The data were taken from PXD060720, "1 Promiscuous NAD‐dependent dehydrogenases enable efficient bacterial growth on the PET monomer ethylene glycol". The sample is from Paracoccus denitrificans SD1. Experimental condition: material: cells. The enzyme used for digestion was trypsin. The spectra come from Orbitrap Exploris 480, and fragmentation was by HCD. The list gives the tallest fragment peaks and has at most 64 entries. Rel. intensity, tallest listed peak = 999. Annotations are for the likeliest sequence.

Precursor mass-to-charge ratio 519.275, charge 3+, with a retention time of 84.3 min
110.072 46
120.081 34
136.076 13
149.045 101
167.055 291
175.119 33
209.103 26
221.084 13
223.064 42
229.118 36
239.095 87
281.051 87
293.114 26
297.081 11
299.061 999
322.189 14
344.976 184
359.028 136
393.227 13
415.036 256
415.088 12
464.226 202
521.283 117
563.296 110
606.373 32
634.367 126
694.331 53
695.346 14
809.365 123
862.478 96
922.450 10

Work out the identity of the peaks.
175.119 → y1
464.226 → y4
563.296 → y5
694.331 → y6
809.365 → y7
922.450 → y8
209.103 → b2
322.189 → b3
393.227 → b4
521.283 → b6
634.367 → b7
862.478 → b9
606.373 → a7
110.072 → imm(H)

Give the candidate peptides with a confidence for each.
1. HAIAAGLLDMVGMTR [0.99]

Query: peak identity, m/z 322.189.
The peak at m/z 322.189 belongs to b3, i.e. the first 3 residues (HAI), charge 1+.

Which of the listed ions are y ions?
y1, y4, y5, y6, y7 and y8.

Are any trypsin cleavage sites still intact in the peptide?
Count: 0.

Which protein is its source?
NADH:flavin oxidoreductase/NADH oxidase (Pden_1197, A1B1A8), residues 308 to 322.